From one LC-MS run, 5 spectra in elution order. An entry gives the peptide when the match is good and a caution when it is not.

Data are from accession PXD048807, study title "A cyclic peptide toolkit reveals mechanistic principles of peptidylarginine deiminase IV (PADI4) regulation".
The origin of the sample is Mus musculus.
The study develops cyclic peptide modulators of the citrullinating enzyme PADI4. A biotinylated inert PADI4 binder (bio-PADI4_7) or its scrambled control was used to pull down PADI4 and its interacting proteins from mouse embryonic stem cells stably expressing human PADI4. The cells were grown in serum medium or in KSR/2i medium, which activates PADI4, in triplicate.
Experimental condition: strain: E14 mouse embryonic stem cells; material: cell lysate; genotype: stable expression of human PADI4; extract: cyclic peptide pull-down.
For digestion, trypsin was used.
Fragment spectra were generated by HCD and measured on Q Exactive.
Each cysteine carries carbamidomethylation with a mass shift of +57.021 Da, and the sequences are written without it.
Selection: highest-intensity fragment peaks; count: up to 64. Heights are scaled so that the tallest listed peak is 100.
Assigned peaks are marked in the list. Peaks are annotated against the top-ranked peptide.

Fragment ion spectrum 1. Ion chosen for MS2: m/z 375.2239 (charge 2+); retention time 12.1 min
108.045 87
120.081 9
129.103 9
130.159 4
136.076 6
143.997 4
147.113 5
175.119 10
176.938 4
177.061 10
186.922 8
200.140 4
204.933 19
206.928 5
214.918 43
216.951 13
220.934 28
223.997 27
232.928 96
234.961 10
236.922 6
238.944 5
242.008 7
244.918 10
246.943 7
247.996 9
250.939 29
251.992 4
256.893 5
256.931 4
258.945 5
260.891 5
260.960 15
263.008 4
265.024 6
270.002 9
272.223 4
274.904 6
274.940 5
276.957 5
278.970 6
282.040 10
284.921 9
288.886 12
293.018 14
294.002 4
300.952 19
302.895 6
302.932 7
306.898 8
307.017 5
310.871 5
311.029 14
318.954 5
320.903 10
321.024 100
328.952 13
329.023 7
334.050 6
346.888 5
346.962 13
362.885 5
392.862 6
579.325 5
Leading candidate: unassigned

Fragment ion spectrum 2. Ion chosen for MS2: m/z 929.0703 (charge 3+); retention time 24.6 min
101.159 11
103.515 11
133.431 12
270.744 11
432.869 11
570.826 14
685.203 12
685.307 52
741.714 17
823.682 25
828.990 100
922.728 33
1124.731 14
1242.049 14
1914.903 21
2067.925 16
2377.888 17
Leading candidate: no peptide assigned

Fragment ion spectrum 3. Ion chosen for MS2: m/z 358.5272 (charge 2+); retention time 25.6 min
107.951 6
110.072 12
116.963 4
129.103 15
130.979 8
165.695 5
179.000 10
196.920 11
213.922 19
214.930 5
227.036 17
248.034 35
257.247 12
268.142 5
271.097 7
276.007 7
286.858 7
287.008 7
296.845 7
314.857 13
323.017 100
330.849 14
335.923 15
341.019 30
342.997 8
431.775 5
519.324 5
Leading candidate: no peptide assigned

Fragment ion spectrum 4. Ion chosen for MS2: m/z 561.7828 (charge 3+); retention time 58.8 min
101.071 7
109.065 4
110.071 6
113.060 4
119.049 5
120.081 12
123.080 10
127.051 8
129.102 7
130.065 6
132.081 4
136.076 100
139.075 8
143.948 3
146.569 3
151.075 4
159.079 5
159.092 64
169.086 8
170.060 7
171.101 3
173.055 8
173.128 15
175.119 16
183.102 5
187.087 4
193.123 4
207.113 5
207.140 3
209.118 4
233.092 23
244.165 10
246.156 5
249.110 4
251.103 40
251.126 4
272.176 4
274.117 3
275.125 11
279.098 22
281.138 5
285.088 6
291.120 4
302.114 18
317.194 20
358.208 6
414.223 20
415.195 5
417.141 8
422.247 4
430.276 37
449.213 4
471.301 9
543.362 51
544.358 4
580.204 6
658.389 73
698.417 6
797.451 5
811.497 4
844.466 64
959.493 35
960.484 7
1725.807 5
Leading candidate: no peptide assigned
Some peaks fit a peptide that may have been co-isolated: YDWDLLAAR, 2+, precursor 561.78. Ions: y1 175.119, y2 246.156, b2 279.098, y3 317.194, y4 430.276, y5 543.362, b4 580.204, y6 658.389, y7 844.466, y8 959.493

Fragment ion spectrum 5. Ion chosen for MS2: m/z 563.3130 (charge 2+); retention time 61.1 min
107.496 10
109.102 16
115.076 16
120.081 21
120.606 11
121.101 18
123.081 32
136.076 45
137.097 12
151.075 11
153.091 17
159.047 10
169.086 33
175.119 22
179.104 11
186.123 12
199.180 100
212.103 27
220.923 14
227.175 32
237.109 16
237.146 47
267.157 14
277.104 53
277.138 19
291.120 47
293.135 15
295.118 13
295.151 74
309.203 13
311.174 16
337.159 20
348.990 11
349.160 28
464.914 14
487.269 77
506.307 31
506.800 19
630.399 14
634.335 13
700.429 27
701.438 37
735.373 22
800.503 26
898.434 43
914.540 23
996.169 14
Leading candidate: unidentified